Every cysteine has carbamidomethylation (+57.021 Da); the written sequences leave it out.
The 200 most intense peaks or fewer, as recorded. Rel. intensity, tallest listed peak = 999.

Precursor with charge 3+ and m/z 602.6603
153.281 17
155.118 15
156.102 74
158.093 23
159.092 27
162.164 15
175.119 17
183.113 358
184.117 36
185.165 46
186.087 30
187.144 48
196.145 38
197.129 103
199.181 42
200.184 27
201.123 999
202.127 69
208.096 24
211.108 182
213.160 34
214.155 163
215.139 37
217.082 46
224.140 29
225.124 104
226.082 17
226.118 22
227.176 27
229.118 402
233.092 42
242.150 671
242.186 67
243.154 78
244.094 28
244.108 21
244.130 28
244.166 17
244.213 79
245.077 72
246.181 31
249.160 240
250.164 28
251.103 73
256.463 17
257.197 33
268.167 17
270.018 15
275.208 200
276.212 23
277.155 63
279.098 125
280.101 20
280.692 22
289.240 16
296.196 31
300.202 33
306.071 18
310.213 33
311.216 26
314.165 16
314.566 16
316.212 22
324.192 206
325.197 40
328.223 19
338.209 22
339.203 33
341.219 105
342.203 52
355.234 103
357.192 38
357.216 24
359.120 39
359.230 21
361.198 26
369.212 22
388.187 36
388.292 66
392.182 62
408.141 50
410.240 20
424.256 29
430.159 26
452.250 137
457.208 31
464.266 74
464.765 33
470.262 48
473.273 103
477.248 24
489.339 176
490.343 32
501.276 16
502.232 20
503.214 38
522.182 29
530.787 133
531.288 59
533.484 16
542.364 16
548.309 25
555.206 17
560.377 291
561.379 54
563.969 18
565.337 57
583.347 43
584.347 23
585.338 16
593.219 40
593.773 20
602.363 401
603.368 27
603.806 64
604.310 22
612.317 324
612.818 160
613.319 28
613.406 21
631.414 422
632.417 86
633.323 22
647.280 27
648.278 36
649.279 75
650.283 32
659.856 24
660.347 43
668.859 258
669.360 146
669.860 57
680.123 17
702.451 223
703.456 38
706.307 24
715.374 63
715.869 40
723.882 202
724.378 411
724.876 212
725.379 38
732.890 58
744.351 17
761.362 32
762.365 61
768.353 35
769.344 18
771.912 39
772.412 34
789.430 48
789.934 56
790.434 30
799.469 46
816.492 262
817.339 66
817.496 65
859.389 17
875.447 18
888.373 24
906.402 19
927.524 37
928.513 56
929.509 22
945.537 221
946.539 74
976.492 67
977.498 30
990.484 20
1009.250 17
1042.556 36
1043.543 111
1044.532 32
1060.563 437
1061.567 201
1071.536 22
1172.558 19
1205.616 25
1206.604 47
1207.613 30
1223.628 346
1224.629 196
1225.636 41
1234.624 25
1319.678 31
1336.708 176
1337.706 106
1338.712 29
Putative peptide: EVLQLYDENAAATLKK
Conf.: secure, 99%
Modifications: none
Chemical formula: C80H132N20O27
Calculated mass: 1804.9571 Da
Mass error: +1.1 ppm
Explained intensity: 78%
Taxon: Entamoeba histolytica
Annotated peaks: {"275.21": "y2", "388.29": "y3", "489.34": "y4", "560.38": "y5", "280.69": "y5^2", "631.41": "y6", "316.21": "y6^2", "702.45": "y7", "816.49": "y8", "945.54": "y9", "473.27": "y9^2", "1060.56": "y10", "530.79": "y10^2", "1223.63": "y11", "612.32": "y11^2", "1336.71": "y12", "668.86": "y12^2", "732.89": "y13^2", "789.43": "y14^2", "229.12": "b2", "342.20": "b3", "470.26": "b4", "583.35": "b5", "990.48": "b8", "257.20": "y2-H2O", "542.36": "y5-H2O", "613.41": "y6-H2O", "799.47": "y8-NH3", "927.52": "y9-H2O", "928.51": "y9-NH3", "464.27": "y9-H2O^2", "1042.56": "y10-H2O", "1043.54": "y10-NH3", "1205.62": "y11-H2O", "1206.60": "y11-NH3", "1319.68": "y12-NH3", "659.86": "y12-H2O^2", "660.35": "y12-NH3^2", "723.88": "y13-H2O^2", "724.38": "y13-NH3^2", "211.11": "b2-H2O", "324.19": "b3-H2O", "452.25": "b4-H2O", "565.34": "b5-H2O", "201.12": "a2", "158.09": "NA-CO internal", "185.17": "VL-CO internal", "186.09": "NA internal", "187.14": "TL-CO internal", "197.13": "TL-H2O internal", "213.16": "VL internal", "214.16": "LQ-CO internal", "215.14": "TL internal", "217.08": "DE-CO internal", "226.08": "EN-H2O internal", "226.12": "AAT-H2O internal", "242.15": "LQ internal", "242.19": "LK internal", "244.09": "EN internal", "244.13": "AAT internal", "245.08": "DE internal", "249.16": "LY-CO internal", "251.10": "YD-CO internal", "277.16": "LY internal", "279.10": "YD internal", "341.22": "VLQ internal", "355.23": "LQL internal", "357.22": "AATL internal", "359.12": "DEN internal", "392.18": "LYD internal", "408.14": "YDE internal", "430.16": "DENA internal", "522.18": "YDEN internal", "202.13": "a2+i", "243.15": "LQ internal+i", "250.16": "LY-CO internal+i", "276.21": "y2+i", "280.10": "YD internal+i", "325.20": "b3-H2O+i", "464.77": "y9-H2O^2+i", "490.34": "y4+i", "531.29": "y10^2+i", "561.38": "y5+i", "584.35": "b5+i", "612.82": "y11^2+i", "613.32": "y11^2+2i", "632.42": "y6+i", "669.36": "y12^2+i", "669.86": "y12^2+2i", "703.46": "y7+i", "724.88": "y13-NH3^2+i", "725.38": "y13-NH3^2+2i", "789.93": "y14^2+i", "790.43": "y14^2+2i", "817.50": "y8+i", "929.51": "y9-NH3+i", "946.54": "y9+i", "1061.57": "y10+i", "1207.61": "y11-NH3+i", "1224.63": "y11+i", "1225.64": "y11+2i", "1337.71": "y12+i", "1338.71": "y12+2i"}

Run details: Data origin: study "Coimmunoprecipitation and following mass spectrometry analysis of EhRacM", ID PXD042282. The sample is from Entamoeba histolytica HM-1:IMSS. The sample: strain: HM-1:IMSS; material: trophozoites; genotype: HA-EhRacM overexpression; treatment: DSP crosslinking; medium: BIS medium; extract: anti-HA co-immunoprecipitation eluate. The proteins had been digested by trypsin. The experiment used Orbitrap Fusion Lumos as its mass spectrometer.